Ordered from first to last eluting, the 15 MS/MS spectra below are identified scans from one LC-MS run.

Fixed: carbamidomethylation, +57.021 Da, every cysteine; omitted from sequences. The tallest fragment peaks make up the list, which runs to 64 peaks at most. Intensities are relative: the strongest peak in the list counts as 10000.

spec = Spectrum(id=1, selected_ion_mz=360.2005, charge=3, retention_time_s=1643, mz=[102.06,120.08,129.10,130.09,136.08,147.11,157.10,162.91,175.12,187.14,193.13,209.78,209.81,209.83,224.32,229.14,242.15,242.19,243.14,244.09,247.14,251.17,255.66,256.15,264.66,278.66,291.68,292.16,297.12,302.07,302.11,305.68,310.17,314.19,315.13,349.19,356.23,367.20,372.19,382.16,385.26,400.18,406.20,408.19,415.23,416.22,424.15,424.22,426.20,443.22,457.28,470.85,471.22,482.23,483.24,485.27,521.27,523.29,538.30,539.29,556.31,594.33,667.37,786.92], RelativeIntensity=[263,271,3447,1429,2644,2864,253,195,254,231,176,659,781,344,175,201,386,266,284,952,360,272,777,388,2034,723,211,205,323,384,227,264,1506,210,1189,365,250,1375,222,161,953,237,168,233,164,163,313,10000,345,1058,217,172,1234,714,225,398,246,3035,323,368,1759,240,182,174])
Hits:
#1 LKNEAVGGYK | almost certain, 99%
Formula: C48H79N13O15
Cleavages seen: 8 of 9
Residues the ladder does not order: L1-K2
Labelled peaks: {"immonium E": 102.06, "y1-H2O": 129.10, "y1-NH3": 130.09, "immonium Y": 136.08, "y1": 147.11, "internal VG": 157.10, "b2": 242.19, "b4++": 243.14, "internal NE": 244.09, "b5++": 278.66, "y2-H2O": 292.16, "internal NEA-H2O": 297.12, "y2": 310.17, "internal NEA": 315.13, "y3-H2O": 349.19, "b3": 356.23, "y3": 367.20, "internal KNE": 372.19, "y4": 424.22, "internal KNEA": 443.22, "a4": 457.28, "b4": 485.27, "y5": 523.29, "b5-H2O": 538.30, "b5": 556.31, "y6": 594.33}

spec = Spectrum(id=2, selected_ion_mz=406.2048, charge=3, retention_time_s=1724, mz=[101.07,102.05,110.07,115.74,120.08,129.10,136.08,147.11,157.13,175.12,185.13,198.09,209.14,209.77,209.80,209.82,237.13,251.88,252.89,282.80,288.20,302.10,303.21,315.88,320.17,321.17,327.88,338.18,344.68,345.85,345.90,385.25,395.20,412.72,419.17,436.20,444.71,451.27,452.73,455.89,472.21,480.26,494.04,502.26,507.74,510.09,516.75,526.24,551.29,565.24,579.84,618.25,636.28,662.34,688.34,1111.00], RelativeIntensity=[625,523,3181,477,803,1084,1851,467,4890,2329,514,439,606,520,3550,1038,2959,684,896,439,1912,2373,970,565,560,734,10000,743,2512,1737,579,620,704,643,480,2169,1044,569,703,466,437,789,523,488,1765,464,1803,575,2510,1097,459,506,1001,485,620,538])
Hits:
#1 AIESGAHAYAAR | highly likely, 90%
Formula: C52H81N17O17
Cleavages seen: 5 of 11
Residues the ladder does not order: A1-I2, E3-A6, Y9-A11
Labelled peaks: {"immonium E": 102.05, "immonium H": 110.07, "immonium Y": 136.08, "a2": 157.13, "y1": 175.12, "b2": 185.13, "y6++": 344.68, "y4": 480.26, "y10-H2O++": 507.74, "y10++": 516.75, "y5": 551.29}

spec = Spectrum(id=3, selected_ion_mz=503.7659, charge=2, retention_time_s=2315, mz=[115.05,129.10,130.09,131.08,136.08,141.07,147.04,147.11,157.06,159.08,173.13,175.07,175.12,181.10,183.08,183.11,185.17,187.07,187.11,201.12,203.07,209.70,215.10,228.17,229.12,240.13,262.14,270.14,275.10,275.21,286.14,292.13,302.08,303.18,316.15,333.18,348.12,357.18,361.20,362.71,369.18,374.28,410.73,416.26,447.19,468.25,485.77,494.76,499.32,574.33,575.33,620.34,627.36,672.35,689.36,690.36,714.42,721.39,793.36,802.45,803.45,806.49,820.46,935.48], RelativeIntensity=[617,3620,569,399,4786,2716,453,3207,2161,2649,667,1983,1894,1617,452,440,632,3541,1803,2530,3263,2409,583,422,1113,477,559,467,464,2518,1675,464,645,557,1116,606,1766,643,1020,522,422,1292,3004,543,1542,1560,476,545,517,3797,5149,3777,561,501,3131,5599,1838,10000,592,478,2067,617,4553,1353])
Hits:
#1 ADVTDMVKK | almost certain, 99%
Formula: C42H75N11O15S
Cleavages seen: 7 of 8
Residues the ladder does not order: D5-M6
Labelled peaks: {"y1-H2O": 129.10, "y1-NH3": 130.09, "y1": 147.11, "a2": 159.08, "b2": 187.07, "y2": 275.21, "b3": 286.14, "internal DVT": 316.15, "internal TDM": 348.12, "y6++": 361.20, "b4-H2O": 369.18, "y3": 374.28, "y7++": 410.73, "internal VTDM": 447.19, "y8++": 468.25, "p-H2O++": 494.76, "y5": 620.34, "y6": 721.39, "y7-H2O": 802.45, "y7": 820.46, "y8": 935.48}

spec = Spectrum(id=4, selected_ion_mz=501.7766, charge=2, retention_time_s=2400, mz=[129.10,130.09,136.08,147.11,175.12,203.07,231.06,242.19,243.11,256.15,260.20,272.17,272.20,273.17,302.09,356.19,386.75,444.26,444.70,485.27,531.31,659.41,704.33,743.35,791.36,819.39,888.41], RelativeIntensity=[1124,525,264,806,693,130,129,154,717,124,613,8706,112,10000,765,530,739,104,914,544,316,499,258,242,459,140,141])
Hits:
#1 DDLKDGVIK | highly likely, 90%
Formula: C43H75N11O16
Cleavages seen: 6 of 8
Residues the ladder does not order: D5-V7
Labelled peaks: {"y1-H2O": 129.10, "y1-NH3": 130.09, "y1": 147.11, "a2": 203.07, "b2": 231.06, "y2-H2O": 242.19, "y2": 260.20, "y7++": 386.75, "y8++": 444.26, "y5": 531.31, "y6": 659.41, "b7": 743.35}

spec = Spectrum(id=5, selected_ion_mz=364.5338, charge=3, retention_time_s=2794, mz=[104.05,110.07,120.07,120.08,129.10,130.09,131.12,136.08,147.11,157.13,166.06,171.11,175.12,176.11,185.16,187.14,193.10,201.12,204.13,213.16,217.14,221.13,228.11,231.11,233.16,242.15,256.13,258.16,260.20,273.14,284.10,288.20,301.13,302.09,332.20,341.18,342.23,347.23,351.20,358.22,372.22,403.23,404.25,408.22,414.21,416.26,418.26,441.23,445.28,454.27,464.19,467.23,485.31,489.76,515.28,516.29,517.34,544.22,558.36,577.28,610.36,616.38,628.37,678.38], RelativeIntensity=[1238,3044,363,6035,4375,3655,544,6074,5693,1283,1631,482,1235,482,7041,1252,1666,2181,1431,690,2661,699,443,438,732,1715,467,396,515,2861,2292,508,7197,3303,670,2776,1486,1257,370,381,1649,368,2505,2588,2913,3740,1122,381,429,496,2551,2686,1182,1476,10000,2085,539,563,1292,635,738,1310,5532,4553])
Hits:
#1 IYHYPASLK | almost certain, 99%
Formula: C53H78N12O13
Cleavages seen: 8 of 8
Residues the ladder does not order: none
Labelled peaks: {"immonium H": 110.07, "y1-H2O": 129.10, "y1-NH3": 130.09, "immonium Y": 136.08, "y1": 147.11, "y4-NH3++": 201.12, "internal PAS": 256.13, "y5++": 258.16, "y2": 260.20, "y3": 347.23, "y7++": 408.22, "b3": 414.21, "y4": 418.26, "internal YHY": 464.19, "y8++": 489.76, "b4": 577.28, "y6": 678.38}

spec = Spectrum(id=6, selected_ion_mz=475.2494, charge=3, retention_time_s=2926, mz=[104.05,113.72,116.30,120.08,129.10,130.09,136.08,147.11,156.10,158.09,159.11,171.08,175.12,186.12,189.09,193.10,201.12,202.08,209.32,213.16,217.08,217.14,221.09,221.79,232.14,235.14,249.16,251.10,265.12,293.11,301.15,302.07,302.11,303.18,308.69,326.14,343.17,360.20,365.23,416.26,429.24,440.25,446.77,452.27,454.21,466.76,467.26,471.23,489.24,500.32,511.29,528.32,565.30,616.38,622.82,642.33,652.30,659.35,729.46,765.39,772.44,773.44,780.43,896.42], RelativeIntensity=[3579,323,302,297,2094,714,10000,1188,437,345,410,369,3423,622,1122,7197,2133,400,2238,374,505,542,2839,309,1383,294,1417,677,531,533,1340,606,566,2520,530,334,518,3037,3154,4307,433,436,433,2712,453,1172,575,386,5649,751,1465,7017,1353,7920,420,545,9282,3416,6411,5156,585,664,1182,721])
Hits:
#1 KVSNVMLYEQGR | almost certain, 99%
Formula: C61H102N18O19S
Cleavages seen: 8 of 11
Residues the ladder does not order: K1-N4
Labelled peaks: {"immonium M": 104.05, "immonium Y": 136.08, "y1-NH3": 158.09, "y1": 175.12, "internal SN": 202.08, "y2": 232.14, "internal YE-CO": 265.12, "internal YE": 293.11, "internal VSN": 301.15, "y3-NH3": 343.17, "y3": 360.20, "b4": 429.24, "y4-H2O": 471.23, "y4": 489.24, "a5": 500.32, "b5-NH3": 511.29, "b5": 528.32, "b6-NH3": 642.33, "y5": 652.30, "b6": 659.35, "y6": 765.39, "b7": 772.44}

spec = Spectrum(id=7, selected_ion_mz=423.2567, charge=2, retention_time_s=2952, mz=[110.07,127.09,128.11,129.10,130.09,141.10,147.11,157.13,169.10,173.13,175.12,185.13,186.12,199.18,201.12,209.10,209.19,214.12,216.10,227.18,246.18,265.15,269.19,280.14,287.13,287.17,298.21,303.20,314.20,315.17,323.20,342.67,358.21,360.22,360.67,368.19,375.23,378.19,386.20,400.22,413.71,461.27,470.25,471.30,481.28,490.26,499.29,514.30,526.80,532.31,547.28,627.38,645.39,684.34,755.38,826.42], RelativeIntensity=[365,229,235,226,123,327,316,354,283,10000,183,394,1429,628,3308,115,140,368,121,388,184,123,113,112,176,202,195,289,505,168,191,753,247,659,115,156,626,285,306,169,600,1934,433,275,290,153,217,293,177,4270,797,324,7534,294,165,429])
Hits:
#1 SLLATGGVK | almost certain, 99%
Formula: C37H68N10O12
Cleavages seen: 7 of 8
Residues the ladder does not order: S1-L2
Labelled peaks: {"y1-H2O": 129.10, "y1-NH3": 130.09, "y1": 147.11, "internal LA-CO": 157.13, "a2": 173.13, "internal LA": 185.13, "internal LL-CO": 199.18, "b2": 201.12, "internal GGV": 214.12, "internal TGG": 216.10, "internal LL": 227.18, "y2": 246.18, "internal ATGG": 287.13, "internal LLA": 298.21, "y3": 303.20, "b3": 314.20, "internal TGGV": 315.17, "y7++": 323.20, "y4": 360.22, "y5": 461.27, "y6-H2O": 514.30, "y6": 532.31, "y7-H2O": 627.38, "y7": 645.39}

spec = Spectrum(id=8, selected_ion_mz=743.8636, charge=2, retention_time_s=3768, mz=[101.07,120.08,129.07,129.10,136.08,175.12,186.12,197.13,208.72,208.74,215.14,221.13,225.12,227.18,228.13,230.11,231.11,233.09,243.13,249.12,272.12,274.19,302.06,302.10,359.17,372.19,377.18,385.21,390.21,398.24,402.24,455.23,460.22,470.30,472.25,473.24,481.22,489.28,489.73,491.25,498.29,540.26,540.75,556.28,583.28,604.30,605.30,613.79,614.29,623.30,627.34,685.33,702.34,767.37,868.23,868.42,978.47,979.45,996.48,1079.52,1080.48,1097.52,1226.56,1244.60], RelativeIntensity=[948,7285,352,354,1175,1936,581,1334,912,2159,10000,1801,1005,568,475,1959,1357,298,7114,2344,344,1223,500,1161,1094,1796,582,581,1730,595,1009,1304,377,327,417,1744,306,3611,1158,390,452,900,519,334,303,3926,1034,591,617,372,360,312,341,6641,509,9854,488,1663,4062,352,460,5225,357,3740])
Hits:
#1 EIFTQTYDSQVR | almost certain, 99%
Formula: C65H99N17O23
Cleavages seen: 10 of 11
Residues the ladder does not order: E1-I2
Labelled peaks: {"immonium Q": 101.07, "immonium F": 120.08, "immonium Y": 136.08, "y1": 175.12, "a2": 215.14, "internal FT-CO": 221.13, "b2-H2O": 225.12, "internal QV": 228.13, "internal TQ": 230.11, "internal FT-H2O": 231.11, "b2": 243.13, "internal FT": 249.12, "y2": 274.19, "internal FTQ-H2O": 359.17, "b3-H2O": 372.19, "internal FTQ": 377.18, "b3": 390.21, "y3": 402.24, "y4-NH3": 472.25, "b4-H2O": 473.24, "y4": 489.28, "y8-H2O++": 489.73, "b4": 491.25, "y9-H2O++": 540.26, "y9-NH3++": 540.75, "y5": 604.30, "y10-H2O++": 613.79, "y10-NH3++": 614.29, "b6-H2O": 702.34, "y6": 767.37, "y7": 868.42, "y8-H2O": 978.47, "y8-NH3": 979.45, "y8": 996.48, "y9-H2O": 1079.52, "y9-NH3": 1080.48, "y9": 1097.52, "y10-H2O": 1226.56, "y10": 1244.60}

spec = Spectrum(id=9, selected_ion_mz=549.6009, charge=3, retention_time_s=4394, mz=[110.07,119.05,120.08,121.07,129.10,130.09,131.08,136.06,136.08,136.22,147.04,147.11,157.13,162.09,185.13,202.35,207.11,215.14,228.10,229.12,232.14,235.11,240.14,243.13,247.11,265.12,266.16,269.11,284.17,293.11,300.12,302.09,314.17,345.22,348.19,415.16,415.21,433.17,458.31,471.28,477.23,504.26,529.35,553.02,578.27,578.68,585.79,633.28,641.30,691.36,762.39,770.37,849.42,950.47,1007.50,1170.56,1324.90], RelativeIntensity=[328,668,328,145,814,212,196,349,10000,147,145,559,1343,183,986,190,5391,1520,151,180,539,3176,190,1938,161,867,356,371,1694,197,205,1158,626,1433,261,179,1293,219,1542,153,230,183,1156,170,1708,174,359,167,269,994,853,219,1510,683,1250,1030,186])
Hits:
#1 YALEYGTSALYMHK | almost certain, 99%
Formula: C76H111N17O22S
Cleavages seen: 12 of 13
Residues the ladder does not order: Y1-A2
Labelled peaks: {"immonium H": 110.07, "y1-H2O": 129.10, "y1-NH3": 130.09, "immonium Y": 136.08, "y1": 147.11, "internal AL-CO": 157.13, "internal AL": 185.13, "a2": 207.11, "internal LE-CO": 215.14, "b2": 235.11, "internal LE": 243.13, "internal EY-CO": 265.12, "y2-H2O": 266.16, "internal MH": 269.11, "y2": 284.17, "internal EY": 293.11, "internal ALE": 314.17, "b3": 348.19, "y3": 415.21, "b4": 477.23, "y9++": 504.26, "y4": 578.27, "y10++": 585.79, "y11-H2O++": 641.30, "y5": 691.36, "y6": 762.39, "y7": 849.42, "y8": 950.47, "y9": 1007.50, "y10": 1170.56}

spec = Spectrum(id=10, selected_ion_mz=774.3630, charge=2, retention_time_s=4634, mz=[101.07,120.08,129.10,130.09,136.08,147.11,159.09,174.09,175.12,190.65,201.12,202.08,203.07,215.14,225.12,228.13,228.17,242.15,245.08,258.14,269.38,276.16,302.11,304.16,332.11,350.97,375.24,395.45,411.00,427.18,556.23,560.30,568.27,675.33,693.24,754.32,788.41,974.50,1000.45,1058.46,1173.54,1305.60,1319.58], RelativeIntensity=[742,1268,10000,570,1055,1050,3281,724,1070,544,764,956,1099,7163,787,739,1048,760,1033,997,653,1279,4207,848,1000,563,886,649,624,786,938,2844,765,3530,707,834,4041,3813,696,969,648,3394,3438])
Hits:
#1 EISDEWLDGQVEK | almost certain, 99%
Formula: C67H102N16O26
Cleavages seen: 7 of 12
Residues the ladder does not order: E1-I2, S3-E5, G9-V11
Labelled peaks: {"immonium Q": 101.07, "y1-H2O": 129.10, "y1-NH3": 130.09, "y1": 147.11, "immonium W": 159.09, "internal IS": 201.12, "internal SD": 203.07, "a2": 215.14, "b2-H2O": 225.12, "internal QV": 228.13, "internal DE": 245.08, "y2-H2O": 258.14, "y2": 276.16, "internal SDE": 332.11, "b4-H2O": 427.18, "b5-H2O": 556.23, "y5": 560.30, "y6": 675.33, "y7": 788.41, "y8": 974.50, "y11": 1305.60}

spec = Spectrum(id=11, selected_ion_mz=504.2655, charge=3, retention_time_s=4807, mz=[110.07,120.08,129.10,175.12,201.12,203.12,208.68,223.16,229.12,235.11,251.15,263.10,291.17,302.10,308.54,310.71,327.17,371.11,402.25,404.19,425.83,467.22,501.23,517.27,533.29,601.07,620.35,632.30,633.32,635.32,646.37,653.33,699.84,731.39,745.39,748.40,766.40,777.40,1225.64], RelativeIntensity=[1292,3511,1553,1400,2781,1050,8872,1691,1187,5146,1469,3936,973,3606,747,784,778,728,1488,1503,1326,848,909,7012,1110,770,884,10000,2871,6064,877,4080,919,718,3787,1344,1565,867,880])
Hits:
#1 HITDVSLLDLNDR | almost certain, 99%
Formula: C64H107N19O23
Cleavages seen: 8 of 12
Residues the ladder does not order: H1-I2, T3-D4, V5-S6, N11-D12
Labelled peaks: {"immonium H": 110.07, "y1": 175.12, "internal SL": 201.12, "a2": 223.16, "internal LD": 229.12, "b2": 251.15, "b6++": 327.17, "y3": 404.19, "b4": 467.22, "y4": 517.27, "y5": 632.30, "b6-H2O": 635.32, "b6": 653.33, "y6": 745.39, "b7-H2O": 748.40, "b7": 766.40}

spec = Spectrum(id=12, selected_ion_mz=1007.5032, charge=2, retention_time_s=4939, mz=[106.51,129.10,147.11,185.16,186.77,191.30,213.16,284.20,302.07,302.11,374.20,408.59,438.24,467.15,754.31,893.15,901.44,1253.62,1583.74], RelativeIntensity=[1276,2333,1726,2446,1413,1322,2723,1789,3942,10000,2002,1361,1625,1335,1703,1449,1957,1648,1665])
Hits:
#1 VLAFDQSDIDTYKELEK | highly likely, 90%
Formula: C90H140N20O32
Cleavages seen: 5 of 16
Residues the ladder does not order: V1-L2, D5-S7, D8-E16
Labelled peaks: {"y1-H2O": 129.10, "y1": 147.11, "a2": 185.16, "b2": 213.16, "b3": 284.20, "y15++": 901.44, "y10": 1253.62, "y13": 1583.74}

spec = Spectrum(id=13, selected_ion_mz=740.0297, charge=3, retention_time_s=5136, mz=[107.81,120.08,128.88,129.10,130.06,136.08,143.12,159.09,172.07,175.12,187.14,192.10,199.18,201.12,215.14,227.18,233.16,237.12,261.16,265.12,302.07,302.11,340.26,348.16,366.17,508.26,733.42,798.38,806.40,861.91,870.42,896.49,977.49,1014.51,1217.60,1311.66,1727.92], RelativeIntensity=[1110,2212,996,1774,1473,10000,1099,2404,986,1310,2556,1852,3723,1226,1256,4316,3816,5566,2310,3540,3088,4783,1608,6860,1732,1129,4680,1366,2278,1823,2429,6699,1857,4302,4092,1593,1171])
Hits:
#1 YTTIQNWSDNVYSLETKR | highly likely, 90%
Formula: C98H148N26O33
Cleavages seen: 8 of 17
Residues the ladder does not order: Y1-T2, N6-W7, S8-V11, S13-K17
Labelled peaks: {"immonium Y": 136.08, "immonium W": 159.09, "y1": 175.12, "internal TI-CO": 187.14, "internal SL": 201.12, "internal TI": 215.14, "a2": 237.12, "b2": 265.12, "b3-H2O": 348.16, "b3": 366.17, "y6": 733.42, "y13++": 806.40, "y14-NH3++": 861.91, "y14++": 870.42, "y7": 896.49, "y16++": 977.49, "y11": 1311.66}

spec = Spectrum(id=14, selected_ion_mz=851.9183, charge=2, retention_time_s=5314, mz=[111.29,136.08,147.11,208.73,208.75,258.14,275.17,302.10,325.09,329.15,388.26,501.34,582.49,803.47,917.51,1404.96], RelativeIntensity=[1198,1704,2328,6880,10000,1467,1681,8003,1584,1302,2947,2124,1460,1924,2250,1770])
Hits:
#1 (pyro)-QIIDSDMNNSTLLQK | highly likely, 90%
Formula: C71H119N19O27S
Cleavages seen: 6 of 14
Residues the ladder does not order: Q1-M7, N9-T11
Labelled peaks: {"y1": 147.11, "y2-NH3": 258.14, "y2": 275.17, "y3": 388.26, "y4": 501.34, "y7": 803.47, "y8": 917.51}

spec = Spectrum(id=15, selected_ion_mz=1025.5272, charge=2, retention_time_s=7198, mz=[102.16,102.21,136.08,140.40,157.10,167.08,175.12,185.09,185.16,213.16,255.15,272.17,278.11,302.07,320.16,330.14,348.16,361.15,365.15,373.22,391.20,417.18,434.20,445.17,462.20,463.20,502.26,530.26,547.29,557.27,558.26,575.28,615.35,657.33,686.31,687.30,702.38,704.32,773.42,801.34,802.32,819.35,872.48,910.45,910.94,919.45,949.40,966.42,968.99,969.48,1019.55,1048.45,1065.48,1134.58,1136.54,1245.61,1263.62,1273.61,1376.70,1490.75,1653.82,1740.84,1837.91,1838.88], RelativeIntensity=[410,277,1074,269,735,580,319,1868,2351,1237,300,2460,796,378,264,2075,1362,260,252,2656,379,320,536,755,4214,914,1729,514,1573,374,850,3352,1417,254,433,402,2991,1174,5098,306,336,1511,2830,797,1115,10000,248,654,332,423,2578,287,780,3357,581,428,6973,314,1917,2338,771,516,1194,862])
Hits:
#1 LVPSYNIEDFVASLETPR | almost certain, 99%
Formula: C93H144N22O30
Cleavages seen: 17 of 17
Residues the ladder does not order: none
Labelled peaks: {"immonium Y": 136.08, "internal PS-CO": 157.10, "internal PS-H2O": 167.08, "y1": 175.12, "internal PS": 185.09, "a2": 185.16, "b2": 213.16, "y2-NH3": 255.15, "y2": 272.17, "internal YN": 278.11, "internal PSY-H2O": 330.14, "internal PSY": 348.16, "internal SYN": 365.15, "y3": 373.22, "internal YNI": 391.20, "internal PSYN": 462.20, "y4": 502.26, "internal PSYNI": 575.28, "y5": 615.35, "b6-NH3": 657.33, "y6": 702.38, "internal PSYNIE": 704.32, "y7": 773.42, "y8": 872.48, "y16-H2O++": 910.45, "y16-NH3++": 910.94, "y16++": 919.45, "y17++": 968.99, "y9": 1019.55, "y10": 1134.58, "y11-H2O": 1245.61, "y11": 1263.62, "y12": 1376.70, "y13": 1490.75, "y14": 1653.82, "y15": 1740.84, "y16": 1837.91}

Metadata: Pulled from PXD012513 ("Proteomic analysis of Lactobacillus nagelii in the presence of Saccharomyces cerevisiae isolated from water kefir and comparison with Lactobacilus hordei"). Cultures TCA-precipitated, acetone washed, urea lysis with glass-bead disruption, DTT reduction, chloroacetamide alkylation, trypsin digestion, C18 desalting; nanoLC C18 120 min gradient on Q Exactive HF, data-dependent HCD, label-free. Conditions of this sample: organism: Liquorilactobacillus hordei; strain: TMW 1.1822; material: whole culture cells; treatment: none (single culture); time: 10 hour; medium: water kefir medium. The digest was prepared with trypsin. Instrument: Q Exactive HF, HCD.